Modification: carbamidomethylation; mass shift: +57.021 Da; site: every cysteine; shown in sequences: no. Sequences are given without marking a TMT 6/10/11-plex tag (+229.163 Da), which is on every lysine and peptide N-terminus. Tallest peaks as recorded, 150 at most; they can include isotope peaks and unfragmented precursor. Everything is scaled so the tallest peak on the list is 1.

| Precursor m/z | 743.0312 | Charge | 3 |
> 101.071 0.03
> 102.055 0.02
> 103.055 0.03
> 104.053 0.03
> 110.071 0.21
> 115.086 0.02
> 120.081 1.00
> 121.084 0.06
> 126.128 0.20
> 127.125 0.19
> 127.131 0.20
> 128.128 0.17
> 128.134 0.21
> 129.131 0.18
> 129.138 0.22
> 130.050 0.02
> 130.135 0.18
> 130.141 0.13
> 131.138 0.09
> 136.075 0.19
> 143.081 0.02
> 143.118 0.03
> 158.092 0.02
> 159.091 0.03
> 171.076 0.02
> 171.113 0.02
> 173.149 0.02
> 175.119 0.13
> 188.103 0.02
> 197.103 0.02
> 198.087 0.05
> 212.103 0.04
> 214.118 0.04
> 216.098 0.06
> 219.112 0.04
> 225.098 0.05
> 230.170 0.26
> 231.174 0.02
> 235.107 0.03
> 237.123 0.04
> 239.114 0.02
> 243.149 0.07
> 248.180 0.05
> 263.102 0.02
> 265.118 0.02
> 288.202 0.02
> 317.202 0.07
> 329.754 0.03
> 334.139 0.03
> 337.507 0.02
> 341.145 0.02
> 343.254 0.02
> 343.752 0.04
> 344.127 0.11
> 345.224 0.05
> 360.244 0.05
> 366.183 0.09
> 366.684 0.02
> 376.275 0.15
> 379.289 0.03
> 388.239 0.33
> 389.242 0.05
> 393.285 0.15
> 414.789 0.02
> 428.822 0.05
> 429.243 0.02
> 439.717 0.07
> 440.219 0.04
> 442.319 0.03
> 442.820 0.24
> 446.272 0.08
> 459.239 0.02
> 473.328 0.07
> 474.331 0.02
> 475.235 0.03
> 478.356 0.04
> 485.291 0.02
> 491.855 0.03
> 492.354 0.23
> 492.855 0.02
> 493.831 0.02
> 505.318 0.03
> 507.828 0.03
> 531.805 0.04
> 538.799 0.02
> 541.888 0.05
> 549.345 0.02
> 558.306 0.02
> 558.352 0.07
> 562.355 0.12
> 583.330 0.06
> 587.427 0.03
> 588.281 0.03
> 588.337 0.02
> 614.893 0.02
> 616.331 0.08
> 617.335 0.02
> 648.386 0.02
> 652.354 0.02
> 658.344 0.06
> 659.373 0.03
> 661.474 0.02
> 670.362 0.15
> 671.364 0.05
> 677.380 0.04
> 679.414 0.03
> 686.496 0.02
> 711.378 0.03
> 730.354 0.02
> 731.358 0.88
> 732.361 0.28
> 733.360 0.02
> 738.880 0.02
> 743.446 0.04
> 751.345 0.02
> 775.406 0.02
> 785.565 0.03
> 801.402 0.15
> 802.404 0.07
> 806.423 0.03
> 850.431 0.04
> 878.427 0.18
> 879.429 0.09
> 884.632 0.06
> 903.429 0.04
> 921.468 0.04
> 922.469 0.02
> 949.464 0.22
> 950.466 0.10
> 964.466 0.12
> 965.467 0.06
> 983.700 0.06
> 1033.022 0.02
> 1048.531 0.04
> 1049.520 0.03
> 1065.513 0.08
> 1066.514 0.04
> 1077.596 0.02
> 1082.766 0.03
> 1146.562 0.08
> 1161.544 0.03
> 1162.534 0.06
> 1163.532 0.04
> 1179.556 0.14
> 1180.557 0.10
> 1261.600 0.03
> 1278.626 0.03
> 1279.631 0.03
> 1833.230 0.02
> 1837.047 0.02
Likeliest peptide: SAPMDFAVNTYMSHTGIR - 99%
Elemental formula: C94[13C]4H152N25[15N]O29S2; Error: -2.1 ppm; Bonds covered: 17 of 17; Protein match: Rho guanine nucleotide exchange factor 11 (Arhgef11, Q68FM7); Location: 509-526; Taxon: Mus musculus; Order not fixed by the main ion series: none
Matched peaks:
104.053	immonium M
110.071	immonium H
120.081	immonium F
121.084	immonium F 13C
126.128	reporter
127.125	reporter
127.131	reporter
128.128	reporter
128.134	reporter
129.131	reporter
129.138	reporter
130.135	reporter
130.141	reporter
131.138	reporter
136.075	immonium Y
143.118	internal-AV-CO
158.092	y(1)-NH3
171.113	internal-AV
175.119	y(1)
188.103	internal-NT-CO
197.103	internal-SH-CO
198.087	internal-NT-H2O
214.118	internal-VN
216.098	internal-NT
219.112	internal-FA
225.098	internal-SH
230.170	intact tag
231.174	intact tag 13C
235.107	internal-DF-CO
237.123	internal-TY-CO
239.114	internal-HT
263.102	internal-DF
265.118	internal-TY
288.202	y(2)
317.202	b(1)
334.139	internal-DFA
344.127	internal-PMD
345.224	y(3)
360.244	a(2)
388.239	b(2)
389.242	b(2) 13C
429.243	y(4)-NH3
446.272	y(4)
485.291	b(3)
583.330	y(5)
588.337	a(4)
616.331	b(4)
617.335	b(4) 13C
652.354	y(6)-H2O
670.362	y(6)
671.364	y(6) 13C
731.358	b(5)
732.361	b(5) 13C
733.360	b(5) 13C2
801.402	y(7)
802.404	y(7) 13C
850.431	a(6)
878.427	b(6)
879.429	b(6) 13C
921.468	a(7)
922.469	a(7) 13C
949.464	b(7)
950.466	b(7) 13C
964.466	y(8)
965.467	y(8) 13C
1048.531	b(8)
1065.513	y(9)
1066.514	y(9) 13C
1161.544	y(10)-H2O
1162.534	y(10)-NH3
1163.532	y(10)-NH3 13C
1179.556	y(10)
1180.557	y(10) 13C
1261.600	y(11)-NH3
1278.626	y(11)
1279.631	y(11) 13C

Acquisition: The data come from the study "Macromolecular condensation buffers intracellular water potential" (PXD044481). Species of origin: Mus musculus. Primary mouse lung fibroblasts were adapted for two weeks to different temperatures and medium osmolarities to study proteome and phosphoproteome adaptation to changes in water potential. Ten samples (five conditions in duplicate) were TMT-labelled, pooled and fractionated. The proteins were cleaved with trypsin. Setup: Q Exactive, HCD.